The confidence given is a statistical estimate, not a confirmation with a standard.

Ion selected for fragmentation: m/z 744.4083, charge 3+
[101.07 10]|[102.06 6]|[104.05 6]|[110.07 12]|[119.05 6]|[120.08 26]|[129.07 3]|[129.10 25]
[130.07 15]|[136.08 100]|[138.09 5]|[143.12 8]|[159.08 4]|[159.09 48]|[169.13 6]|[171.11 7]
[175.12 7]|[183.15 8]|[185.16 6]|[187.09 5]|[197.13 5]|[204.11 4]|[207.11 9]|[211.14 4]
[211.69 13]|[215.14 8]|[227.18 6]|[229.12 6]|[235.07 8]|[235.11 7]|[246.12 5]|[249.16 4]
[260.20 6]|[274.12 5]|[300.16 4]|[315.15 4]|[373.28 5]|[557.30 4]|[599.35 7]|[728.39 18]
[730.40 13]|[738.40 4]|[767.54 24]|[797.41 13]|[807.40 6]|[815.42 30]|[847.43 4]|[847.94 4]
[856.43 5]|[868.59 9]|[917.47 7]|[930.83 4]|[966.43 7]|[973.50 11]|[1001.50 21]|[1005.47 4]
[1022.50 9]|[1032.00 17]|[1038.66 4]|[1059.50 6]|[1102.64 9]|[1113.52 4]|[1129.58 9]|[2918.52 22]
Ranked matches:
1) TREIVESWQSM[Oxidation]TPALLLLK	confident
Chemical formula: C100H167N25O30S
Theoretical neutral mass: 2230.2031 Da
Share of listed intensity explained: 36%
Bonds covered: 9 of 18
From protein: Uncharacterized protein YccF (yccF, O34478)
Measured neutral mass: 2230.203 Da
Stretches of unproven order: T1-V5, S10-M11, P13-L16, L18-K19
Annotation:
  101.07 immonium Q
  102.06 immonium E
  104.05 immonium M
  129.10 y1-H2O
  159.09 immonium W
  260.20 y2
  373.28 y3
  599.35 b5
  728.39 b6
  738.40 precursor-H2O+++
  767.54 y7
  797.41 b7-H2O
  815.42 b7
  868.59 y8
  1001.50 b8
  1102.64 y10
  1129.58 b9

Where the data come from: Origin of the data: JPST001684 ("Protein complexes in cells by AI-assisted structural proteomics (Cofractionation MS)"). Taxonomy: Bacillus subtilis subsp. subtilis str. 168. The sample: strain: 168. Digest: trypsin. Spectra were acquired on Q Exactive.